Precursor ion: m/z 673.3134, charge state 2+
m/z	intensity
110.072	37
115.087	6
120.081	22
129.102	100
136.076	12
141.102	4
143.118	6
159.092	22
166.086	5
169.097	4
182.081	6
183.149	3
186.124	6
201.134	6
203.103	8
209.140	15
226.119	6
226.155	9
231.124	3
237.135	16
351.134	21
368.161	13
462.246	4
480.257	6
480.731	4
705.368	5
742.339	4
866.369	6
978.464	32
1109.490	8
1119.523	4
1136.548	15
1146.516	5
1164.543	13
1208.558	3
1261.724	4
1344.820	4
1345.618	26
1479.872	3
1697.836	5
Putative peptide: HVKDPQSGEWY
Conf.: firm
Close rivals: nothing close
PTMs: none | Formula: C61H84N16O19 | Bond coverage: 6 of 10 | Source protein: Ubiquitin carboxyl-terminal hydrolase 48 (USP48, Q86UV5) | Residues: 357-367 | Observed mass: 1344.612 Da | Stretches of unproven order: K3-D4, P5-Q6, S7-E9
Peak annotations: Imm-H (110.072); Imm-Y (136.076); Imm-W (159.092); y1 (182.081); a2 (209.140); internal PQ (226.119); b2 (237.135); y2 (368.161); b4-H2O (462.246); b4 (480.257); b9-H2O²⁺ (480.731); b6 (705.368); y7 (866.369); b9 (978.464); y9 (1109.490); a10 (1136.548); b10 (1164.543); y10 (1208.558); p (1345.618)

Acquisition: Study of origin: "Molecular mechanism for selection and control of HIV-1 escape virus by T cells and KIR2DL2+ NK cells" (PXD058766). Species in the dataset: Homo sapiens and Human immunodeficiency virus 1. Sample details: strain: CD4.221-C*12:02; material: B lymphoblastoid cells; treatment: HIV-1 NL4-3 PolV472A infection; genotype: virus Pol V472A mutant; time: 3 days post infection; extract: HLA class I peptides (W6/32 immunoprecipitation); fraction: even fraction pool. The peptides were not produced by a protease digestion step. The data come from Q Exactive HF.